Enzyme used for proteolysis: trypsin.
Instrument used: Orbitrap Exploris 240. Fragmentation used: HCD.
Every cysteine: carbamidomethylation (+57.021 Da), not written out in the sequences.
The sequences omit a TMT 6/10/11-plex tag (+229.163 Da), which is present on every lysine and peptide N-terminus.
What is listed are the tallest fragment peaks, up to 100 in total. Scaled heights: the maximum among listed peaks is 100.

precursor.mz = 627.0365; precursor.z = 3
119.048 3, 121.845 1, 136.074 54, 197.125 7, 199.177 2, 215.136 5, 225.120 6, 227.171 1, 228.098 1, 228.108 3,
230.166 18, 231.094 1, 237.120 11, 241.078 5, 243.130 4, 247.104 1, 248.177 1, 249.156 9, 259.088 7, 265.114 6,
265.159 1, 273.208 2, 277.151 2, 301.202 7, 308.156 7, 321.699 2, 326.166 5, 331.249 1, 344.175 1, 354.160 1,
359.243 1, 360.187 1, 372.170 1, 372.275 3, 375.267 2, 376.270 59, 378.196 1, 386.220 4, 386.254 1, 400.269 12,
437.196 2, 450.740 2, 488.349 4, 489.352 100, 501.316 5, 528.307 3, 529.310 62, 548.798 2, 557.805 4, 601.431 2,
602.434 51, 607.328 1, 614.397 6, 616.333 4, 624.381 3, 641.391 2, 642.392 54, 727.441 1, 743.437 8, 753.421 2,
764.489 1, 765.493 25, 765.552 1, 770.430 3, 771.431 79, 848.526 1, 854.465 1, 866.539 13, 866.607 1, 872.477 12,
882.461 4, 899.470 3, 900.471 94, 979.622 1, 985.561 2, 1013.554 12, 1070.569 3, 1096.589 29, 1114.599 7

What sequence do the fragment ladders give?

Neutral precursor mass: 1878.088 Da, from m/z 627.0365 at charge 3+.

y ladder as read from the C-terminus, with water plus a proton (19.018) as the base:
y1 376.270: +357.252 = K(+229.16)
y2 489.352: +113.082 = L/I
y3 602.434: +113.082 = L/I
y4 765.493: +163.059 = Y
y5 866.539: +101.046 = T
y6 979.622: +113.083 = L/I
End of the y ladder to MH+: 899.47 = an unread stretch

Stepping through the b ions from the N-terminus, beginning from a proton (1.007):
b1 301.202: +300.195 = A with the terminal +229.16
b2 400.269: +99.067 = V
b3 529.310: +129.041 = E
b4 642.392: +113.082 = L/I
b5 771.431: +129.039 = E
b6 900.471: +129.040 = E
b7 1013.554: +113.083 = L/I
b8 1114.599: +101.045 = T

The peptide comes out as AVEIEELTYIIK, calculated mass 1878.112 Da. The masses do not tell L from I, so that choice is not read from the ladders.

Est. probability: 99%
Fragment assignments: y(1) (376.270) | y(2) (489.352) | y(3) (602.434) | y(4) (765.493) | y(5) (866.539) | y(6) (979.622) | b(1) (301.202) | b(2) (400.269) | b(3) (529.310) | b(4) (642.392) | b(5) (771.431) | b(6) (900.471) | b(7) (1013.554) | b(8) (1114.599) | y(1)-NH3 (359.243) | y(5)-H2O (848.526) | b(4)-H2O (624.381) | b(5)-H2O (753.421) | b(6)-H2O (882.461) | b(8)-H2O (1096.589) | a(1) (273.208) | a(2) (372.275) | a(3) (501.316) | a(4) (614.397) | a(5) (743.437) | a(6) (872.477) | a(7) (985.561) | internal-LT-H2O (197.125) | internal-II-CO (199.177) | internal-LT (215.136) | internal-EI-H2O (225.120) | internal-II (227.171) | internal-EE-CO (231.094) | internal-TY-CO (237.120) | internal-EE-H2O (241.078) | internal-EI (243.130) | internal-TY-H2O (247.104) | internal-YI-CO (249.156) | internal-EE (259.088) | internal-TY (265.114) | internal-YI (277.151) | internal-ELT-H2O (326.166) | internal-ELT (344.175) | internal-EIE-H2O (354.160) | internal-LTY-H2O (360.187) | internal-EIE (372.170) | internal-LTY (378.196) | Imm-Y (136.074) | whole tag (230.166)